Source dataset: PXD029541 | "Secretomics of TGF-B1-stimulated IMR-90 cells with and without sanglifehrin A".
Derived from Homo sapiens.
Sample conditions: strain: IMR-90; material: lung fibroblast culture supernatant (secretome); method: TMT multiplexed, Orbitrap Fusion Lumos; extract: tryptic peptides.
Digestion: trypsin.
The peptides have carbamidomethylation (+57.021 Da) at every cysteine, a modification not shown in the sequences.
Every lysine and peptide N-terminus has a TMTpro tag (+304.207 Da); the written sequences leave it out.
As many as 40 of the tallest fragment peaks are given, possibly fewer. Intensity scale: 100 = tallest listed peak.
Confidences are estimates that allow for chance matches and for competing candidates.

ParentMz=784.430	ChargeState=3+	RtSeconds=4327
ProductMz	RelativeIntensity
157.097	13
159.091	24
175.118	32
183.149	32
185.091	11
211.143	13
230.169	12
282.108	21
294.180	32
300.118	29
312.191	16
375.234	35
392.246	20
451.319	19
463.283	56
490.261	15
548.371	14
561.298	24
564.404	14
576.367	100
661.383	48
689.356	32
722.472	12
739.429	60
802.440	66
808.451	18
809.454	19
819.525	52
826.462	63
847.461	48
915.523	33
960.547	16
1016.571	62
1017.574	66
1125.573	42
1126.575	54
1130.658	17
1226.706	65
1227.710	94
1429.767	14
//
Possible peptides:
1. SALYSPSDPLTLLQADTVR - high, 99%
Modified residues: only the fixed ones | Protein's organism: Homo sapiens | Observed mass: 2350.268 Da | Order not shown by the fragments: P6-D8, P9-L10, T17-V18
Marked peaks: internal SP-CO 157.097, y1 175.118, internal PL-CO 183.149, internal SP 185.091, internal PL 211.143, internal PSD-H2O 282.108, internal PLT-H2O 294.180, internal PSD 300.118, internal PLT 312.191, y3 375.234, b1 392.246, b2 463.283, y4 490.261, a3 548.371, y5 561.298, b3 576.367, y6 689.356, b4 739.429, y7 802.440, b5-H2O 808.451, b5-H2O 13C 809.454, b5 826.462, y8 915.523, y9 1016.571, y9 13C 1017.574, b8 1125.573, b8 13C 1126.575, y11 1226.706, y11 13C 1227.710
Looks chimeric with: NLEWIAGGTWTPSALK, charge 3, m/z 784.78; its peaks: y1 451.319, y2 564.404, b3 661.383, y4 722.472, y5 819.525, b4 847.461, b5 960.547